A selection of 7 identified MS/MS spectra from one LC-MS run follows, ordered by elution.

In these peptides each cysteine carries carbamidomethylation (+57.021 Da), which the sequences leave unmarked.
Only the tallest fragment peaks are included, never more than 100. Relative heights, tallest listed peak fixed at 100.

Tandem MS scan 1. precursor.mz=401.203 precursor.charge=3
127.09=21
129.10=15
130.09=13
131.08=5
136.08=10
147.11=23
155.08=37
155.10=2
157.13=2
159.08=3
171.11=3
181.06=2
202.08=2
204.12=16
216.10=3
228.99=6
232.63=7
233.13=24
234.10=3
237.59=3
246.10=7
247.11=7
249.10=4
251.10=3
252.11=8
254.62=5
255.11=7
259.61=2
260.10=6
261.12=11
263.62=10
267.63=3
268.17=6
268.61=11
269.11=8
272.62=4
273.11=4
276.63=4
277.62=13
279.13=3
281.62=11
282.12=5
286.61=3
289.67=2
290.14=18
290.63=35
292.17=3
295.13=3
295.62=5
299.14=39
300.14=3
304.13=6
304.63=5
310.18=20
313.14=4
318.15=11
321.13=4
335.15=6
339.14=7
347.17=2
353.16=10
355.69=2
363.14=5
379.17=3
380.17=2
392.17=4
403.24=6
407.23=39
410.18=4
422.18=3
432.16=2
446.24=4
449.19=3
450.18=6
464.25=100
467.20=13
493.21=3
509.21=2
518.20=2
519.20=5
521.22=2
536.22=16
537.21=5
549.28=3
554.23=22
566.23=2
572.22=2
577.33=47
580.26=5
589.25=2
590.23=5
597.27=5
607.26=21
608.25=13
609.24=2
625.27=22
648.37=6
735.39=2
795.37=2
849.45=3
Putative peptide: SQHNSALGPYK (confidence 0.99)
Elemental formula: C52H80N16O17
Bonds covered: 9 of 10
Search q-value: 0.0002
Assigned peaks: {"127.09": "internal GP-CO", "129.10": "y1-H2O", "130.09": "y1-NH3", "131.08": "internal SA-CO", "136.08": "imm Y", "147.11": "y1", "155.08": "internal GP", "159.08": "internal SA", "171.11": "internal LG", "202.08": "internal NS", "204.12": "y3^2", "216.10": "b2", "232.63": "y4^2", "233.13": "internal PY-CO", "234.10": "b4^2", "252.11": "internal HN", "261.12": "internal PY", "268.17": "internal LGP", "268.61": "b5-H2O^2", "269.11": "b5-NH3^2", "277.62": "b5^2", "292.17": "y2-H2O", "304.13": "b6-H2O^2", "304.63": "b6-NH3^2", "310.18": "y2", "313.14": "b6^2", "318.15": "internal GPY", "321.13": "internal HNS-H2O", "335.15": "b3-H2O", "339.14": "internal HNS", "353.16": "b3", "407.23": "y3", "410.18": "internal HNSA", "446.24": "y4-H2O", "449.19": "b4-H2O", "450.18": "b4-NH3", "464.25": "y4", "467.20": "b4", "536.22": "b5-H2O", "554.23": "b5", "577.33": "y5", "597.27": "a6", "607.26": "b6-H2O", "608.25": "b6-NH3", "625.27": "b6", "648.37": "y6", "795.37": "b8", "849.45": "y8"}

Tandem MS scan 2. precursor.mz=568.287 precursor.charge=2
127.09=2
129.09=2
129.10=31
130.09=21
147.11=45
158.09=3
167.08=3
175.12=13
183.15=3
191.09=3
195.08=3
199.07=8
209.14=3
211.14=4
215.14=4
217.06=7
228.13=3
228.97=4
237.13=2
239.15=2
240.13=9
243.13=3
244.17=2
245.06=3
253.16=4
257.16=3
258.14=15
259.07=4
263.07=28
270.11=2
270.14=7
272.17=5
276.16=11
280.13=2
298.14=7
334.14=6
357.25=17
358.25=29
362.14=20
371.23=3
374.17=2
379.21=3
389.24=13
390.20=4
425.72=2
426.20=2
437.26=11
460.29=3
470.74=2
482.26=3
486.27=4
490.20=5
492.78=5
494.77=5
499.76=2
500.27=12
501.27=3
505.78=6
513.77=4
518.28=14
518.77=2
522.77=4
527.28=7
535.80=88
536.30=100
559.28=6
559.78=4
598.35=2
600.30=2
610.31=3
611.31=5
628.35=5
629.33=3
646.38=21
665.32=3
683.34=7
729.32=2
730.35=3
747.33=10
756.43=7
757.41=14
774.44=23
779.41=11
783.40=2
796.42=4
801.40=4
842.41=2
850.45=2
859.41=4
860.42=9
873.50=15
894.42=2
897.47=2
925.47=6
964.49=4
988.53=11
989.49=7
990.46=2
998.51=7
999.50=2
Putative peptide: M[Oxidation]DVQKELEK (confidence 0.99)
Elemental formula: C47H82N12O18S
Bonds covered: 8 of 8
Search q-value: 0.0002
Assigned peaks: {"129.10": "y1-H2O", "130.09": "y1-NH3", "147.11": "y1", "199.07": "b2-CH4SO", "245.06": "b2-H2O", "258.14": "y2-H2O", "263.07": "b2", "276.16": "y2", "298.14": "b3-CH4SO", "334.14": "a3", "362.14": "b3", "371.23": "y3-H2O", "374.17": "b6^2", "379.21": "y6-NH3^2", "389.24": "y3", "426.20": "b4-CH4SO", "437.26": "y7^2", "490.20": "b4", "494.77": "y8^2", "500.27": "y4-H2O", "518.28": "y4", "559.28": "precursor-H2O^2", "559.78": "precursor-NH3^2", "646.38": "y5", "683.34": "b6-CH4SO", "729.32": "b6-H2O", "747.33": "b6", "756.43": "y6-H2O", "757.41": "y6-NH3", "774.44": "y6", "796.42": "b7-CH4SO", "842.41": "b7-H2O", "860.42": "b7", "873.50": "y7", "988.53": "y8"}

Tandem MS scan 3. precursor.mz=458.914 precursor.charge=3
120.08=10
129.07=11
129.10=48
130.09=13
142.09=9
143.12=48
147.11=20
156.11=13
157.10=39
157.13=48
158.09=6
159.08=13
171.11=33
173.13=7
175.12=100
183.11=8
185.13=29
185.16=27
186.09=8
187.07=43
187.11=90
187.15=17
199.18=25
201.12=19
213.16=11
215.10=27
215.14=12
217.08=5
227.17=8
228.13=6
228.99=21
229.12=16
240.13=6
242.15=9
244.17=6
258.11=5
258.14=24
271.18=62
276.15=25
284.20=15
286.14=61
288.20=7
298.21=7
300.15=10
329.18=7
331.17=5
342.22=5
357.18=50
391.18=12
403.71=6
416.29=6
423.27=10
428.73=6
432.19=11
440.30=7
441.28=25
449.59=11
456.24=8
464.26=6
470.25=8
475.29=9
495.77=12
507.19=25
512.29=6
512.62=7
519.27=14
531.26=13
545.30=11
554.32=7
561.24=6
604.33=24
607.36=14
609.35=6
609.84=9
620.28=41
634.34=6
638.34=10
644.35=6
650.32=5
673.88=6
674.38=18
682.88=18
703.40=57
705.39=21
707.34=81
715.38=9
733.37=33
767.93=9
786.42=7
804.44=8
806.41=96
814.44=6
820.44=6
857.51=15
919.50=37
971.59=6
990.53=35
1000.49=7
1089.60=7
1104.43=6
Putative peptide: VGEVAIVGMKDEK (confidence 0.99)
Elemental formula: C59H103N15O20S
Bonds covered: 12 of 12
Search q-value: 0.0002
Assigned peaks: {"129.10": "a2", "130.09": "y1-NH3", "147.11": "y1", "157.10": "b2", "258.14": "a3", "276.15": "y2", "284.20": "internal VAI", "286.14": "b3", "300.15": "internal EVA", "357.18": "internal GEVA", "391.18": "y3", "403.71": "y7^2", "432.19": "internal GMKD", "456.24": "b5", "495.77": "y9^2", "519.27": "y4", "545.30": "y10^2", "638.34": "y12^2", "650.32": "y5", "707.34": "y6", "806.41": "y7", "919.50": "y8", "990.53": "y9", "1089.60": "y10"}

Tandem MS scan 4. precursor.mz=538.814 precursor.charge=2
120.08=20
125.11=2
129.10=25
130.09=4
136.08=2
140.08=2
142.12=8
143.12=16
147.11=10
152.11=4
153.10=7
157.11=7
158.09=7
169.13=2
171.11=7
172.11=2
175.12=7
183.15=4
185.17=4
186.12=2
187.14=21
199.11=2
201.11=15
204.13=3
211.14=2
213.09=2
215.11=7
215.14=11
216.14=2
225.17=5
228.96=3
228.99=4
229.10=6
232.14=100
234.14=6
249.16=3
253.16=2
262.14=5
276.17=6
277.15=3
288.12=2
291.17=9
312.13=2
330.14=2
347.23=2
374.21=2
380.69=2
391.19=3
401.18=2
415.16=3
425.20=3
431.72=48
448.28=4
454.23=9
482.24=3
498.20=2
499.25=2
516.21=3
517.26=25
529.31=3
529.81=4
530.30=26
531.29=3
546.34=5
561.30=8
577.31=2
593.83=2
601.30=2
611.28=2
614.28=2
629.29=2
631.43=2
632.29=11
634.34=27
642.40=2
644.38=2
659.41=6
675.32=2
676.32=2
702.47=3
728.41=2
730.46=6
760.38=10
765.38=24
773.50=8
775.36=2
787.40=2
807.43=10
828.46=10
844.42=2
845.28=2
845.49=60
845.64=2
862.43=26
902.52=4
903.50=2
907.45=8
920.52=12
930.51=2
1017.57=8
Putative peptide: RIYLLADGR (confidence 0.99)
Elemental formula: C48H81N15O13
Bonds covered: 7 of 8
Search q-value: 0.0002
Assigned peaks: {"136.08": "imm Y", "157.11": "y1-H2O", "158.09": "y1-NH3", "175.12": "y1", "215.11": "y2-NH3", "232.14": "y2", "330.14": "y3-NH3", "401.18": "y4-NH3", "529.31": "b4-NH3", "529.81": "precursor-H2O^2", "530.30": "precursor-NH3^2", "531.29": "y5", "546.34": "b4", "642.40": "b5-NH3", "644.38": "y6", "702.47": "a6", "730.46": "b6", "807.43": "y7", "828.46": "b7-NH3", "845.49": "b7", "902.52": "b8", "903.50": "y8-NH3", "920.52": "y8"}
Probable second peptide in the scan: LTPMGETLSK/2 at m/z 538.79, with y1 147.11, b2 215.14, y2 234.14, y4 448.28, y6 634.34, y7 765.38, y8 862.43

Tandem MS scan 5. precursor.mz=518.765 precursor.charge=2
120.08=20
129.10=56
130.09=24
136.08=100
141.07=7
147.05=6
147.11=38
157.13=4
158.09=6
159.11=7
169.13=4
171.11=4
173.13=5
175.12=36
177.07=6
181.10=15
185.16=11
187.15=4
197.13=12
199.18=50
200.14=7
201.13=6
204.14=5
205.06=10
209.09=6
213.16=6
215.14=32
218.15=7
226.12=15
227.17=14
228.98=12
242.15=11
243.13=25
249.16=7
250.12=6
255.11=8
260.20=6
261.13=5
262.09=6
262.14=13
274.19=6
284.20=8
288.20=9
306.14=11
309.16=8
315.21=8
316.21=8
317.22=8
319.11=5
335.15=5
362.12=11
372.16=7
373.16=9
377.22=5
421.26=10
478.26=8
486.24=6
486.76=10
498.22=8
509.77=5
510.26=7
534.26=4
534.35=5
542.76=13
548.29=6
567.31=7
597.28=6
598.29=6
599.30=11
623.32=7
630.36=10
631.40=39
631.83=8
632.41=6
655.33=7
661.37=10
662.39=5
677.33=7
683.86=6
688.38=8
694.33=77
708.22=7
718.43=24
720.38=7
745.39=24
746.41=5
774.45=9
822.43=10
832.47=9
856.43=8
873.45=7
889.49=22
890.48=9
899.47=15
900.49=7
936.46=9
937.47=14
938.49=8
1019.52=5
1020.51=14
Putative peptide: M[Oxidation]GNSPLFVR (confidence 0.99)
Elemental formula: C45H73N13O13S
Bonds covered: 8 of 8
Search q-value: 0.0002
Assigned peaks: {"120.08": "imm F", "141.07": "b2-CH4SO", "158.09": "y1-NH3", "175.12": "y1", "177.07": "a2", "205.06": "b2", "255.11": "b3-CH4SO", "274.19": "y2", "319.11": "b3", "421.26": "y3", "486.76": "precursor-CH4SO^2", "509.77": "precursor-H2O^2", "534.35": "y4", "631.40": "y5", "718.43": "y6", "832.47": "y7", "889.49": "y8"}

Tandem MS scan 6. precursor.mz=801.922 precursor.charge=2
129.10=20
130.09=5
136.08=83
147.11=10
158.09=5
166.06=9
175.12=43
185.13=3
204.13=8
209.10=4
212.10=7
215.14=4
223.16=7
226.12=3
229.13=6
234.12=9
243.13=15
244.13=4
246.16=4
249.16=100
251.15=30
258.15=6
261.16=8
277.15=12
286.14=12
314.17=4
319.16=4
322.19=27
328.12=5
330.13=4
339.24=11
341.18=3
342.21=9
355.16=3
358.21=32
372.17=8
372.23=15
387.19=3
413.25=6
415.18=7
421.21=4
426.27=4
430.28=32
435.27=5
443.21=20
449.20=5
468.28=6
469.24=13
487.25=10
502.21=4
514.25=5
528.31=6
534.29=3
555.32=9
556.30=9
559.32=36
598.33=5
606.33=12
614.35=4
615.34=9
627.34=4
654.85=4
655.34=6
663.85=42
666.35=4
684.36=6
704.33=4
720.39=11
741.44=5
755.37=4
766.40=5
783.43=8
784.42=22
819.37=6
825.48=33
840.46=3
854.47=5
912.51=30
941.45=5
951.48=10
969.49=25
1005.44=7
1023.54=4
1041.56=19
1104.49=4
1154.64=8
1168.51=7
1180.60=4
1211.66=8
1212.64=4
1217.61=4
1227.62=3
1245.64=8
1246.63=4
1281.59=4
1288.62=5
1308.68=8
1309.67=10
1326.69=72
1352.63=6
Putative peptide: YIDGLESPLKEPNK (confidence 0.99)
Elemental formula: C72H115N17O24
Bonds covered: 12 of 13
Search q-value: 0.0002
Assigned peaks: {"129.10": "y1-H2O", "130.09": "y1-NH3", "136.08": "imm Y", "147.11": "y1", "212.10": "internal PN", "215.14": "internal LE-CO", "243.13": "internal LE", "244.13": "y2-NH3", "249.16": "a2", "258.15": "internal KE", "261.16": "y2", "277.15": "b2", "286.14": "internal IDG", "339.24": "internal PLK", "341.18": "y3-NH3", "358.21": "y3", "387.19": "internal GLES", "413.25": "y7^2", "421.21": "a4", "426.27": "internal SPLK", "449.20": "b4", "468.28": "internal PLKE", "469.24": "y4-H2O", "487.25": "y4", "606.33": "y11^2", "615.34": "y5", "654.85": "y12-H2O^2", "655.34": "y12-NH3^2", "663.85": "y12^2", "720.39": "y13^2", "825.48": "y7", "912.51": "y8", "1023.54": "y9-H2O", "1041.56": "y9", "1154.64": "y10", "1211.66": "y11", "1227.62": "b11-H2O", "1245.64": "b11", "1308.68": "y12-H2O", "1309.67": "y12-NH3", "1326.69": "y12"}
Probable second peptide in the scan: LHALYWDNM[Oxidation]APAGK/2 at m/z 801.89, with y2 204.13, b2 251.15, b3 322.19, y4 372.23, b4 435.27, b5 598.33, y8 819.37, y9 1005.44, y10 1168.51, y11 1281.59, y12 1352.63

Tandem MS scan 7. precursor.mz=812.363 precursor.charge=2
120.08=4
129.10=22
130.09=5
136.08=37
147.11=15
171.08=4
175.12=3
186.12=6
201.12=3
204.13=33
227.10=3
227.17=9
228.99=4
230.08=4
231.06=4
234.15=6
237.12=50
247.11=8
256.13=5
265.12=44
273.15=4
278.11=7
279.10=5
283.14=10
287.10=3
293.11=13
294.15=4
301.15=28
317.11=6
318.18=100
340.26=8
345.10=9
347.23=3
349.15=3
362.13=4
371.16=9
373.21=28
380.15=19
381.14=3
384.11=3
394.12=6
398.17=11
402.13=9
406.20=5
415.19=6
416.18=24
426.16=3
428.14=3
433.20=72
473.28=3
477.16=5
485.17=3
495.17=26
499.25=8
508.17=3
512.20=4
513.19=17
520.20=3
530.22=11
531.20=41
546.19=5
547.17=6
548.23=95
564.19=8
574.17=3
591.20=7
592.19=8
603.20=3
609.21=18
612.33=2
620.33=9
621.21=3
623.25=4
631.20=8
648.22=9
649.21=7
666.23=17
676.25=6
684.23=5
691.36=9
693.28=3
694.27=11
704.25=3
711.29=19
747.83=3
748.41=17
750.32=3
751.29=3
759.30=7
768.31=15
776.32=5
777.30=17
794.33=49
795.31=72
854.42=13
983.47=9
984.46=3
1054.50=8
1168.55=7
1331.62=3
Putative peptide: EYYNAEYAGSEISK (confidence 0.90)
Elemental formula: C72H102N16O27
Bonds covered: 11 of 13
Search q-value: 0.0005
Assigned peaks: {"129.10": "y1-H2O", "130.09": "y1-NH3", "136.08": "imm Y", "147.11": "y1", "234.15": "y2", "265.12": "a2", "293.11": "b2", "347.23": "y3", "620.33": "y6", "623.25": "b5-H2O", "691.36": "y7", "747.83": "y13^2", "854.42": "y8", "983.47": "y9", "1054.50": "y10", "1168.55": "y11", "1331.62": "y12"}

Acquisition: Sample conditions: organism: Metallosphaera javensis and Candidatus Micrarchaeota ARM-1; material: whole cells; treatment: co-culture with symbiont ARM-1. The enzyme used for digestion was trypsin. MS/MS on Orbitrap Exploris 480, fragmentation by HCD.